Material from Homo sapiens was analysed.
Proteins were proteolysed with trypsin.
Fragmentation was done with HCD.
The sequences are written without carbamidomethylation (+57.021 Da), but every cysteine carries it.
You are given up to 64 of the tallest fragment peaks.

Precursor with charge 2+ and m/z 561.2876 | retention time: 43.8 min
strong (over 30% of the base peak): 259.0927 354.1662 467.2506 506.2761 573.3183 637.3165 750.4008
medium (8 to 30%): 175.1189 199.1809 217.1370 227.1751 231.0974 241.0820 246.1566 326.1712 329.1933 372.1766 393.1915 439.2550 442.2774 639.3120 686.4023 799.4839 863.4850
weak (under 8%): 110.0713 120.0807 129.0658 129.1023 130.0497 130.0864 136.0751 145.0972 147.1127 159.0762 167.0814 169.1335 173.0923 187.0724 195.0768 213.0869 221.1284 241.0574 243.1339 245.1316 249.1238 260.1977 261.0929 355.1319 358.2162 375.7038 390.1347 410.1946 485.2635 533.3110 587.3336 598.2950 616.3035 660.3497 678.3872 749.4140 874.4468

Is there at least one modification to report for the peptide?
Yes, the peptide has oxidation on M7.

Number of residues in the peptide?
9 residues.

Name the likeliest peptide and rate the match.
EEILMLM[Oxidation]AR [99%]

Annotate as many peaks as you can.
637.3165  y5
506.2761  y4
750.4008  y6
259.0927  b2
354.1662  b3-18
467.2506  b4-18
573.3183  y5-64
442.2774  y4-64
393.1915  y3
241.0820  b2-18
686.4023  y6-64
372.1766  b3
231.0974  a2
863.4850  y7
246.1566  y2
199.1809  internal IL-28
175.1189  y1
227.1751  internal IL
329.1933  y3-64
799.4839  y7-64
598.2950  b5-18
245.1316  y4-17^2
243.1339  internal EI
485.2635  b4
375.7038  y6^2
358.2162  internal ILM
616.3035  b5